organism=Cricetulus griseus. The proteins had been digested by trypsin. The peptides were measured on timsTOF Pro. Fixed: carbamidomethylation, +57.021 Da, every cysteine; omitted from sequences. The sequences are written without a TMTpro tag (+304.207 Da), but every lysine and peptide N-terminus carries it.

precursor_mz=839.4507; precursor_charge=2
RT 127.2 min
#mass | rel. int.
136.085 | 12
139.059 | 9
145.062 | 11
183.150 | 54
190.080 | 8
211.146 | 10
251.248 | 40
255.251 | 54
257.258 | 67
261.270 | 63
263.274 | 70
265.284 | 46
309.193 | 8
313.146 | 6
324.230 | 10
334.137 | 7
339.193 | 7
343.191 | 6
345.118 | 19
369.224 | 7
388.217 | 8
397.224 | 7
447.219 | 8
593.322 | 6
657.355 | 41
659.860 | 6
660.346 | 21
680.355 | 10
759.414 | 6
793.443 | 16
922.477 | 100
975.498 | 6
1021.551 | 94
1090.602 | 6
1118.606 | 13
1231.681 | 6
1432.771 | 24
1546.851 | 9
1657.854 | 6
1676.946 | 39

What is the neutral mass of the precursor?
The calculation (m/z − 1.00728) × 2 returns 1676.887 Da.

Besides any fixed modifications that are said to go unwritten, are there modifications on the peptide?
None to report.

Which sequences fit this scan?
GGSSSLEVPIISGGN (prob. 0.99)

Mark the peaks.
190.080 is y2; 324.230 is internal PII; 334.137 is y4; 447.219 is y5; 593.322 is b4; 657.355 is y7; 680.355 is b5; 793.443 is b6; 922.477 is b7; 1021.551 is b8; 1090.602 is a9; 1118.606 is b9; 1231.681 is b10